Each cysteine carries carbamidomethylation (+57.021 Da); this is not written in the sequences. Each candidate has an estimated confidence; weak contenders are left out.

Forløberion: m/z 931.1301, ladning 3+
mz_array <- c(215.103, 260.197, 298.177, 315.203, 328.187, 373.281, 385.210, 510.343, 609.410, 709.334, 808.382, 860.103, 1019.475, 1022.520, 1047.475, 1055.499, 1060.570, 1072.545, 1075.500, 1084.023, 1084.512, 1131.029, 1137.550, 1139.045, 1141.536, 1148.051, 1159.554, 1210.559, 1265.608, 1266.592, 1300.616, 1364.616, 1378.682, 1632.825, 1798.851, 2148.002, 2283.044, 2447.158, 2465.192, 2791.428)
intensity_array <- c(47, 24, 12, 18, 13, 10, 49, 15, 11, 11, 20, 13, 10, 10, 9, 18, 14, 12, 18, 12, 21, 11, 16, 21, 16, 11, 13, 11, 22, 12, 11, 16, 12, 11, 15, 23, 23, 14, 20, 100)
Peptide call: DVLGIEGPVDAAFVCEDHHVVHIIK with a sodium ion in place of a proton (+21.982 Da); the site is not settled, tentative
Fragment matches:
ion	m/z
b2+	215.103
y2+	260.197
b3+	328.187
y3+	373.281
b4+	385.210
y4+	510.343
y5+	609.410
y20-NH3++	1139.045
b21++	1141.536
b12+	1159.554
b23++	1266.592
y13+	1632.825
y19-NH3+	2148.002
y22-NH3+	2447.158

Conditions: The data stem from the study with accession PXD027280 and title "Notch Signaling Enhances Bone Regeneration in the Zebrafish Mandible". organism=Danio rerio. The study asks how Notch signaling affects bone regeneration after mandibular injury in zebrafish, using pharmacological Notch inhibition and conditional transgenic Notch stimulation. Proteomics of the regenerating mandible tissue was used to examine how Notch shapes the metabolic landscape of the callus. Sample conditions: material: regenerating mandible tissue. Cleaved with trypsin. Acquisition instrument: Q Exactive HF. The software merged each recognised isotope cluster into one peak at charge 1.